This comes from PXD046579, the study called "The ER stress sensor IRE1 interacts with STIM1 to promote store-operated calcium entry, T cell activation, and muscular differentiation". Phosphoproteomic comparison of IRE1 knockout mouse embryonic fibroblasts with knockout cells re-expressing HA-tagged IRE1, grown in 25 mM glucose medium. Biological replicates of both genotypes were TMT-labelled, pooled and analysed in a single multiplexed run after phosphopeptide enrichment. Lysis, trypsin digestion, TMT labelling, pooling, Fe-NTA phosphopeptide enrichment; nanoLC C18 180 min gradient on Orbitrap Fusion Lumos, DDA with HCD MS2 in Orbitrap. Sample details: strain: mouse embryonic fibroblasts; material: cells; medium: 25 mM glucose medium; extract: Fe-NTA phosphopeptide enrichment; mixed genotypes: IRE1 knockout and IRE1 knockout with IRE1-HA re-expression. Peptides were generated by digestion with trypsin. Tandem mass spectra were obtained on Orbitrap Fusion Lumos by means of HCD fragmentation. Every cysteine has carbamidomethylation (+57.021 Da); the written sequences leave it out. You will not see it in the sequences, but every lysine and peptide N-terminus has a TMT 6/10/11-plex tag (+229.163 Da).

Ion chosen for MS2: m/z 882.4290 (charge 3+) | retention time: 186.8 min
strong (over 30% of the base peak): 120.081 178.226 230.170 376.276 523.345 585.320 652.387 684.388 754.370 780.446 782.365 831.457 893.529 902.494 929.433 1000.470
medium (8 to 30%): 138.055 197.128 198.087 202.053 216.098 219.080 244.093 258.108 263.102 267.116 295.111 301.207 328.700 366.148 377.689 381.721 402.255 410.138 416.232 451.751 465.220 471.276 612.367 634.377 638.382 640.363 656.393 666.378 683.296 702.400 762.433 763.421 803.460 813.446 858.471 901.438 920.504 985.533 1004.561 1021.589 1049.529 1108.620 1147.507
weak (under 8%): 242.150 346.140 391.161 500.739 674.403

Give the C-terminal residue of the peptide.
That is lysine (K).

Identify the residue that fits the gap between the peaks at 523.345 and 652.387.
The interval measures 129.042 and matches glutamate (E), residue mass 129.043.

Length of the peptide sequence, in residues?
It has 18 residues.

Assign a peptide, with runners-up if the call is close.
ATS(ph)NVFAM(ox)FDQSQIQEFK, 98%

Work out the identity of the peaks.
376.276 (y1) | 523.345 (y2) | 652.387 (y3) | 780.446 (y4) | 893.529 (y5) | 1021.589 (y6) | 1108.620 (y7) | 301.207 (b1) | 402.255 (b2) | 683.296 (b4) | 782.365 (b5) | 929.433 (b6) | 1000.470 (b7) | 1147.507 (b8) | 634.377 (y3-H2O) | 762.433 (y4-H2O) | 763.421 (y4-NH3) | 381.721 (y4-H2O 2+) | 1004.561 (y6-NH3) | 471.276 (b3-H3PO4) | 585.320 (b4-H3PO4) | 684.388 (b5-H3PO4) | 831.457 (b6-H3PO4) | 902.494 (b7-H3PO4) | 1049.529 (b8-H3PO4) | 754.370 (a5) | 901.438 (a6) | 198.087 (internal QS-H2O) | 216.098 (internal QS) | 219.080 (internal AM(ox)) | 242.150 (internal QI) | 244.093 (internal DQ) | 258.108 (internal QE) | 263.102 (internal FD) | 267.116 (internal M(ox)F-CO) | 295.111 (internal M(ox)F) | 366.148 (internal FAM(ox)) | 391.161 (internal FDQ) | 410.138 (internal M(ox)FD) | 465.220 (internal VFAM(ox)) | 120.081 (immonium F) | 230.170 (whole tag)